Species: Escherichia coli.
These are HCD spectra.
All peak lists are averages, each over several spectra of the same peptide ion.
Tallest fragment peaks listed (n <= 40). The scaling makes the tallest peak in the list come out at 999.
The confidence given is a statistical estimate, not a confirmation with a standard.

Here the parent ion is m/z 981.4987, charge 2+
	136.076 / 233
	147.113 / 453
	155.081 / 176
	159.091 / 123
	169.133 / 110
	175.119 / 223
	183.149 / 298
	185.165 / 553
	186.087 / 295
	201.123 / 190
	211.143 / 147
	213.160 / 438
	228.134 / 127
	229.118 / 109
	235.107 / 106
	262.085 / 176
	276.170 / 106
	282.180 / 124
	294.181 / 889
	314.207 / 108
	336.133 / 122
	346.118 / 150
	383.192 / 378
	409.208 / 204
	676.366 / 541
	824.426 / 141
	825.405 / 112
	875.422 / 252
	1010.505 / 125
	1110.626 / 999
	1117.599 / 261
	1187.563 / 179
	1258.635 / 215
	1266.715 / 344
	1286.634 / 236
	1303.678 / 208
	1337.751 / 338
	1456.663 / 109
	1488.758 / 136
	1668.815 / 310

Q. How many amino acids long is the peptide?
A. 17 residues long.

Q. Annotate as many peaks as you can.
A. 147.113 (y1 +K); 294.181 (y2 +F); 409.208 (y3 +D); 676.366 (y6 +PGL); 1117.599 (y10); 1303.678 (y11 +W); 1488.758 (y13 +GQ); 875.422 (y15^2 +TC(+57.02)); 213.160 (b2 +VL); 314.207 (b3 +T); 1187.563 (b10); 1286.634 (b11 +V); 1668.815 (b15); 276.170 (y2-H2O); 185.165 (a2); 1258.635 (a11); 155.081 (internal PG); 186.087 (internal GQ); 201.123 (internal LD-CO); 229.118 (internal LD); 262.085 (internal TC(+57.02)); 346.118 (internal C(+57.02)GQ); 383.192 (internal PGLD); 159.091 (W immonium)

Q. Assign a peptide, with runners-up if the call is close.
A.
  VLTC(+57.02)GQWGERVPGLDFK, probability 0.99

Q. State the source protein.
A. Bifunctional purine biosynthesis protein PurH (purH, P15639), residues 364 to 380.

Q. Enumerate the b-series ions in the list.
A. b2, b3, b10, b11 and b15.

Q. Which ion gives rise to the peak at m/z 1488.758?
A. The ion at m/z 1488.758 is y13, corresponding to the last 13 residues (GQWGERVPGLDFK), charge 1+.

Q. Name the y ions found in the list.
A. y1, y2, y3, y6, y10, y11, y13 and y15.